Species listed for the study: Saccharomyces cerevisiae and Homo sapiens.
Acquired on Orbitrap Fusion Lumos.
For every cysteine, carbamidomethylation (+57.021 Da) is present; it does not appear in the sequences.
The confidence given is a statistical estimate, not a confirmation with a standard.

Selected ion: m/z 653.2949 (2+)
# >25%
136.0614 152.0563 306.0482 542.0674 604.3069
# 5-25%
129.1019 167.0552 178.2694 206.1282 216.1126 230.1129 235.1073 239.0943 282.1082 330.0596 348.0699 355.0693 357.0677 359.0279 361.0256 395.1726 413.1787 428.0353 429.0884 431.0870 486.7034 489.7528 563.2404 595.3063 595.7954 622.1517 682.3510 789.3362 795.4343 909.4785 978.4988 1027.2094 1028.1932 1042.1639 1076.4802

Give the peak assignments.
129.1019 -> y1-H2O, 230.1129 -> b2, 413.1787 -> b4-H3PO4, 489.7528 -> y8-H3PO4++, 604.3069 -> prec-H3PO4++, 682.3510 -> y5, 795.4343 -> y6, 909.4785 -> y7, 978.4988 -> y8-H3PO4, 1076.4802 -> y8

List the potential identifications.
TQS[Phospho]NLSYREK, 0.99

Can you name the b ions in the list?
b2.

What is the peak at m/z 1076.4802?
The peak at m/z 1076.4802 is assigned to y8, which represents the last 8 residues (SNLSYREK), charge 1+.

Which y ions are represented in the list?
y5, y6, y7 and y8.

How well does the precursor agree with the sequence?
Since the calculated m/z is 653.2954, the error works out to -0.7 ppm.